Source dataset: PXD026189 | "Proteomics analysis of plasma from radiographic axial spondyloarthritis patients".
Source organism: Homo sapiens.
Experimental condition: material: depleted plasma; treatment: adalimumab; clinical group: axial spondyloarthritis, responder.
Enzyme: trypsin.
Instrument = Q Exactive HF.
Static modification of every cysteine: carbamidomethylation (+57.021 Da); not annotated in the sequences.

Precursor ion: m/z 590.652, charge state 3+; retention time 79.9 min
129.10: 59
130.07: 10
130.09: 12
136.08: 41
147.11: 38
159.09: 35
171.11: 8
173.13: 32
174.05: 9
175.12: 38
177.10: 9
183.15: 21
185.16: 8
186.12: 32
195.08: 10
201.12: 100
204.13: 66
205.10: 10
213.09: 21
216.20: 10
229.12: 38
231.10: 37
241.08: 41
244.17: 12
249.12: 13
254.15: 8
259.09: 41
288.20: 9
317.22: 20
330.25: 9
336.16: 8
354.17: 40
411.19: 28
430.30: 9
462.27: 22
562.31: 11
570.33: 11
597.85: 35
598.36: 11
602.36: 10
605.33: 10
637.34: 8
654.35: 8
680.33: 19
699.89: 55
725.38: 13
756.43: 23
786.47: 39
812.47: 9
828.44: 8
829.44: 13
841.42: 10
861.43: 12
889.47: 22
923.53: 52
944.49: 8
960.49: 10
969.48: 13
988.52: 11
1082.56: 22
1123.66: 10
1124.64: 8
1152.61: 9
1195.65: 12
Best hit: EELGFASLHDLQLLGK
Match confidence: almost certain
PTMs: none
Calculated monoisotopic mass: 1768.9359 Da
Bonds covered: 10 of 15
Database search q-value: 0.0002
From protein: Apolipoprotein B-100 (APOB, P04114)
Location: 782-797
Cleavage: one end was not made by the enzyme
Stretches of unproven order: G4-F5, S7-L8, D10-Q12
Peak labels:
y1 147.11
y2 204.13
y3 317.22
y4 430.30
y7 786.47
y8 923.53
y8^2 462.27
y10 1123.66
y11^2 597.85
y13^2 699.89
y14^2 756.43
b2 259.09
y1-H2O 129.10
y1-NH3 130.09
y2-H2O 186.12
b2-H2O 241.08
b3-H2O 354.17
b4-H2O 411.19
a2 231.10
int LG 171.11
int SL-CO 173.13
int GF-CO 177.10
int SL 201.12
int GF 205.10
int DL 229.12